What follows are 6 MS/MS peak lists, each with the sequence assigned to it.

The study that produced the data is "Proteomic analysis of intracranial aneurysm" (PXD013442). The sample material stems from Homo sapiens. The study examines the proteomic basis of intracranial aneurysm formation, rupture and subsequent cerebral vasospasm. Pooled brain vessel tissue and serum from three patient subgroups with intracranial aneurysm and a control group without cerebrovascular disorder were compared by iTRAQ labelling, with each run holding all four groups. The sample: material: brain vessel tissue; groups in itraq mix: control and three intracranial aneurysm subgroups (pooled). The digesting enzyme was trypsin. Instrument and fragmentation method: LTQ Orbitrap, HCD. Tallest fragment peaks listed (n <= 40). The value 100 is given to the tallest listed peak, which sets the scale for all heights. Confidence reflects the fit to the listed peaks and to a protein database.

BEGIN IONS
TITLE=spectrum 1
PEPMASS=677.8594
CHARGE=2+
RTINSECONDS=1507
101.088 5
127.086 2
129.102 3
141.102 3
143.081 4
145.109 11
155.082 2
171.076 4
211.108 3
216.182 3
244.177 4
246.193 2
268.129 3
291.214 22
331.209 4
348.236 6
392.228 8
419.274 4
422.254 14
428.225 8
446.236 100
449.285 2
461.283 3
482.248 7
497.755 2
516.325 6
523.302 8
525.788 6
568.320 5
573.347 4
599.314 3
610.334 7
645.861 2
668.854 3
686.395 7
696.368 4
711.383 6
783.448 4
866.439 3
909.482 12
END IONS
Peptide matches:
  [iTRAQ4plex]-VSDPTTSTMK[iTRAQ4plex] - confident, 99%
Error: -0.8 ppm
Matched intensity: 65%
Bonds covered: 8 of 9
Annotation:
145.109 → cleaved tag
216.182 → a1
244.177 → b1
291.214 → y1
331.209 → b2
422.254 → y2
428.225 → b3-H2O
446.236 → b3
523.302 → y3
610.334 → y4
668.854 → precursor-H2O^2
711.383 → y5
909.482 → y7

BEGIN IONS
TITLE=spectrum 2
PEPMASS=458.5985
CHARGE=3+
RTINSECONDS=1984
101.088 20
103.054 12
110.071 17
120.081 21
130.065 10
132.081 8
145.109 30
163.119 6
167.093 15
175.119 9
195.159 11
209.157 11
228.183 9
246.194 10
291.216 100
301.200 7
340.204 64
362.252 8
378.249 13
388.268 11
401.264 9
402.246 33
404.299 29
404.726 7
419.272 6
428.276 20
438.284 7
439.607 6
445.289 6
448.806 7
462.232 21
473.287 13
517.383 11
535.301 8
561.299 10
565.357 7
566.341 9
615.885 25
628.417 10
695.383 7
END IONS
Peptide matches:
  [iTRAQ4plex]-K[iTRAQ4plex]FDEFQK[iTRAQ4plex] - confident, 99%
Error: +1.5 ppm
Matched intensity: 46%
Bonds covered: 5 of 6
Annotation:
120.081 → immonium F
145.109 → cleaved tag
209.157 → b1^2
291.216 → y1
340.204 → b3^2
401.264 → y2-H2O
402.246 → y2-NH3
404.726 → b4^2
419.272 → y2
566.341 → y3
695.383 → y4

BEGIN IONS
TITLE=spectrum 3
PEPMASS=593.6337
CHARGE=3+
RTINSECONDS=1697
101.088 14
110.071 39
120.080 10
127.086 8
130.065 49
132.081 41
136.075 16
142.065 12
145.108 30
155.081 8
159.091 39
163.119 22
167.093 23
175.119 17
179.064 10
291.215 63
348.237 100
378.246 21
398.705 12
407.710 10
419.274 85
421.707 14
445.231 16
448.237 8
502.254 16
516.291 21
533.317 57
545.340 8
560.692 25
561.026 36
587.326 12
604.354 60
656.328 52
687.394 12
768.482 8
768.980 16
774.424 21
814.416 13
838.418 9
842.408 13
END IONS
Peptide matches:
  [iTRAQ4plex]-HYGPGWVSM[Oxidation]ANAGK[iTRAQ4plex] - confident, 99%
Error: -1.2 ppm
Matched intensity: 67%
Bonds covered: 10 of 13
Annotation:
110.071 → immonium H
127.086 → int. GP-CO
136.075 → immonium Y
145.108 → cleaved tag
155.081 → int. GP
159.091 → immonium W
291.215 → y1
348.237 → y2
419.274 → y3
421.707 → b6^2
445.231 → b2
502.254 → b3
516.291 → y4-NH3
533.317 → y4
587.326 → y5-NH3
604.354 → y5
656.328 → b5
687.394 → y6-CH4SO
774.424 → y7-CH4SO
814.416 → a6
838.418 → y7
842.408 → b6

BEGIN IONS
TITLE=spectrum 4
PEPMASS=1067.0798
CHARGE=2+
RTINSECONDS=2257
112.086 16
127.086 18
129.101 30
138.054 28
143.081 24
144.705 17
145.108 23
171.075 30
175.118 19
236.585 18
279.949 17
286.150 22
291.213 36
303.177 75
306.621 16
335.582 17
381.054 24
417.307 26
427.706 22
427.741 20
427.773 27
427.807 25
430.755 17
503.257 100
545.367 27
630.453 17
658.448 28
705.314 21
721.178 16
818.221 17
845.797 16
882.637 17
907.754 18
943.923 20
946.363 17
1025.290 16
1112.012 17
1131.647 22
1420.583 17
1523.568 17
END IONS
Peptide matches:
  [iTRAQ4plex]-K[iTRAQ4plex]QISNLQQSISDAEQR - fairly confident, 90%
Error: +1.0 ppm
Matched intensity: 39%
Bonds covered: 7 of 15
Annotation:
112.086 → immonium R-NH3
145.108 → cleaved tag
175.118 → y1
286.150 → y2-NH3
303.177 → y2
417.307 → b1
503.257 → y4
545.367 → b2
630.453 → a3
658.448 → b3
705.314 → y6

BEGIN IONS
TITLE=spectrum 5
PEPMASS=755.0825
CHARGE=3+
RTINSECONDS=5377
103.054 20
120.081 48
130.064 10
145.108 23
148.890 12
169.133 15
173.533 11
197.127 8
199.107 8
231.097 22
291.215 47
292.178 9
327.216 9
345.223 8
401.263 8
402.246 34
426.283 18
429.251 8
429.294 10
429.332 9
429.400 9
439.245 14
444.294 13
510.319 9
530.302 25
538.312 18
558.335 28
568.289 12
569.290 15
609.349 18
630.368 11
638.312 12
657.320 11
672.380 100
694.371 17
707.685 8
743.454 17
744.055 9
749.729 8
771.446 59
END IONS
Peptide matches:
  [iTRAQ4plex]-ISVNNVLPVFDNLM[Oxidation]QQK[iTRAQ4plex] - fairly confident, 90%
Error: -1.3 ppm
Matched intensity: 65%
Bonds covered: 7 of 16
Annotation:
120.081 → immonium F
145.108 → cleaved tag
169.133 → int. PV-CO
197.127 → int. PV
291.215 → y1
327.216 → b2-H2O
345.223 → b2
401.263 → y2-H2O
402.246 → y2-NH3
426.283 → b3-H2O
444.294 → b3
530.302 → y3-NH3
558.335 → b4
630.368 → y4-CH4SO
672.380 → b5
694.371 → y4
743.454 → a6
771.446 → b6

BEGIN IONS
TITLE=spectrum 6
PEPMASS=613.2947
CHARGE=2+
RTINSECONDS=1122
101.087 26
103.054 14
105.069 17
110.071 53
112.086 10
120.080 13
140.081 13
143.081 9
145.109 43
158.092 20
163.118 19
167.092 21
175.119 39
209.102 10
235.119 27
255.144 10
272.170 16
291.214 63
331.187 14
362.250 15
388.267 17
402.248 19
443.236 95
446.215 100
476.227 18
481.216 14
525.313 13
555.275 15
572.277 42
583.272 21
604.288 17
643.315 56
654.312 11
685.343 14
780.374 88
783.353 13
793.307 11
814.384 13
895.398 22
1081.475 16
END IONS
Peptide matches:
  [iTRAQ4plex]-WDHAEGNPR - confident, 99%
Error: -0.8 ppm
Matched intensity: 65%
Bonds covered: 7 of 8
Annotation:
110.071 → immonium H
112.086 → immonium R-NH3
145.109 → cleaved tag
158.092 → y1-NH3
175.119 → y1
209.102 → int. HA
255.144 → y2-NH3
272.170 → y2
331.187 → b1
443.236 → y4
446.215 → b2
555.275 → a3
572.277 → y5
583.272 → b3
604.288 → precursor-H2O^2
643.315 → y6
654.312 → b4
780.374 → y7
783.353 → b5
895.398 → y8